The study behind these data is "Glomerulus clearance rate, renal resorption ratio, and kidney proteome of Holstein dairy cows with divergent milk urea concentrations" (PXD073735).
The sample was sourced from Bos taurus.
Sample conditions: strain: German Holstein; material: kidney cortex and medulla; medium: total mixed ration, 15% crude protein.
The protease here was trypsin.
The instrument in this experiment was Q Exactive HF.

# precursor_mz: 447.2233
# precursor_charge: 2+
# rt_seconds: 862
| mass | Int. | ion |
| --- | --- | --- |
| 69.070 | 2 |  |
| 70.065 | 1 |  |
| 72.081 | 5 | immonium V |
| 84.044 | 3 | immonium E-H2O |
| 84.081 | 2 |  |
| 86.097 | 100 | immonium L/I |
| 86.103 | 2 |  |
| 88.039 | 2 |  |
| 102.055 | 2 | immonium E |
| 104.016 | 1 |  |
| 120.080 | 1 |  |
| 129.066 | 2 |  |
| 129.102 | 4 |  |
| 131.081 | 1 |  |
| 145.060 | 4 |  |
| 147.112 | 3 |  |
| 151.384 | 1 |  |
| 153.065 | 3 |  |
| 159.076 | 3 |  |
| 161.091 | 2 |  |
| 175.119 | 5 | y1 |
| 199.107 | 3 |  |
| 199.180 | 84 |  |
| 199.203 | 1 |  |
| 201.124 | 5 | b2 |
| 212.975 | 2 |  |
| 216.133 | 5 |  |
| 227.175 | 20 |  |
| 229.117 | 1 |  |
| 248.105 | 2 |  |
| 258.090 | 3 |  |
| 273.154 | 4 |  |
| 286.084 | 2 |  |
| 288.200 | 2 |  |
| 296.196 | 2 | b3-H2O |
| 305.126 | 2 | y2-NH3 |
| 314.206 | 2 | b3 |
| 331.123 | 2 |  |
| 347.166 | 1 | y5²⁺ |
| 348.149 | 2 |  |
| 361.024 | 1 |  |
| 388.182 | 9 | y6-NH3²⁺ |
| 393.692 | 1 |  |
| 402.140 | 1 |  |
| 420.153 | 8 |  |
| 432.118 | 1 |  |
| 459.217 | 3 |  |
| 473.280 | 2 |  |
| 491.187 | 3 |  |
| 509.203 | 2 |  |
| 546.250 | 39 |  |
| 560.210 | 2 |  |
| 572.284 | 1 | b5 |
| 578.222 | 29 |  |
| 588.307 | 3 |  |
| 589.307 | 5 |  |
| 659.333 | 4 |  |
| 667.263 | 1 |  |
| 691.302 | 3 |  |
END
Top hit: TVLEEM(+15.99)R (probable, 85%)
Calculated monoisotopic mass: 892.4324 Da | Mass error: -0.4 ppm | Explained intensity: 33% | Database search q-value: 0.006 | Protein: Cysteine--tRNA ligase, cytoplasmic (CARS1, A0AAF6DLF4) | Observed mass: 892.432 Da